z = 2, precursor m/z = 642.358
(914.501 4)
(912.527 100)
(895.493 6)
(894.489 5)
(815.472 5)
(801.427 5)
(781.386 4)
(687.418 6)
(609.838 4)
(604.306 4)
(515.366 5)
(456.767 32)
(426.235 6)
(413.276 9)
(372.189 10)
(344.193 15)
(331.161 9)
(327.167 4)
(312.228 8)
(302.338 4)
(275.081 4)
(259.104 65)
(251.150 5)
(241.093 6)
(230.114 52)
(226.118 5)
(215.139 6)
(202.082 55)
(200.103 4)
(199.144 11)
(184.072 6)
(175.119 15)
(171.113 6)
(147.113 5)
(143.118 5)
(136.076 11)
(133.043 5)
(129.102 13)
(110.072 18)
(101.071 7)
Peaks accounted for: Imm-Q = 101.071; int. GI-CO = 143.118; int. GI = 171.113; y1 = 175.119; b2-H2O = 184.072; b2 = 202.082; int. PQ = 226.118; b3-H2O = 241.093; b3 = 259.104; a4 = 344.193; b4 = 372.189; y8^2+ = 456.767; y4 = 515.366; y6 = 687.418; y7 = 815.472; y8-NH3 = 895.493; y8 = 912.527
Proposed peptide: NSGIPQGDLVKR
Estimated confidence: 99%
Theoretical neutral mass: 1282.6993 Da; Intensity explained: 63%; Measured neutral mass: 1282.701 Da; Order not shown by the fragments: N1-S2, G7-D8, L9-K11

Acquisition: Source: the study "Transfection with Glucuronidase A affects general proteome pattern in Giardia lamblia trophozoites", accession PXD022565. The sample derives from Giardia duodenalis assemblage B. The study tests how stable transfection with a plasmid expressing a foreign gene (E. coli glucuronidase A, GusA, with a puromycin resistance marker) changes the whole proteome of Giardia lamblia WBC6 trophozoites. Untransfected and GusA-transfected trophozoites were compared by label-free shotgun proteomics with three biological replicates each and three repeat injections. Experimental condition: strain: WBC6; material: trophozoites; genotype: wild type (untransfected); medium: modified TYI-S-33. Proteins were cut into peptides with trypsin. Peptides were fragmented with HCD and the spectra were recorded on Q Exactive HF.